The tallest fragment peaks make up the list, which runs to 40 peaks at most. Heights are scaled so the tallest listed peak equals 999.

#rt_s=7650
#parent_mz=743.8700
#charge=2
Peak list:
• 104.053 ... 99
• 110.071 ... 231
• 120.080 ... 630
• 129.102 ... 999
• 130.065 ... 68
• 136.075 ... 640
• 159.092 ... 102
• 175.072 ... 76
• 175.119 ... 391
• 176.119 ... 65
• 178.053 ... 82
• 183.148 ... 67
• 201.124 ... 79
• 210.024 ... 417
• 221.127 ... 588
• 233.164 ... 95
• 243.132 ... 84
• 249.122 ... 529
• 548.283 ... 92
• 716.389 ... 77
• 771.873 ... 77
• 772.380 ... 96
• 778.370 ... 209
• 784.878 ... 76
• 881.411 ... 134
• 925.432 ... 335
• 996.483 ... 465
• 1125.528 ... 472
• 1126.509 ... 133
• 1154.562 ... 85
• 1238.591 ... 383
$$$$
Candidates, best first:
#1 TFIEAFTEIMER: 0.99
Error: +5.4 ppm | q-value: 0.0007 | Precursor neutral mass: 1485.725 Da | Residues the ladder does not order: T1-F2, T7-E8, I9-E11
Ion assignments: 104.053 imm M | 120.080 imm F | 175.119 y1 | 221.127 a2 | 243.132 int(IE) | 249.122 b2 | 548.283 y4 | 778.370 y6 | 925.432 y7 | 996.483 y8 | 1125.528 y9 | 1238.591 y10

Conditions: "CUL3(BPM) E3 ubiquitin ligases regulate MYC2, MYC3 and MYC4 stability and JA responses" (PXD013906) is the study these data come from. The sample was sourced from Arabidopsis thaliana. Sample conditions: material: seedlings; genotype: 35S:GFP-BPM6 overexpression; extract: co-immunoprecipitation. Protein cleavage by trypsin. Data acquired on Q Exactive.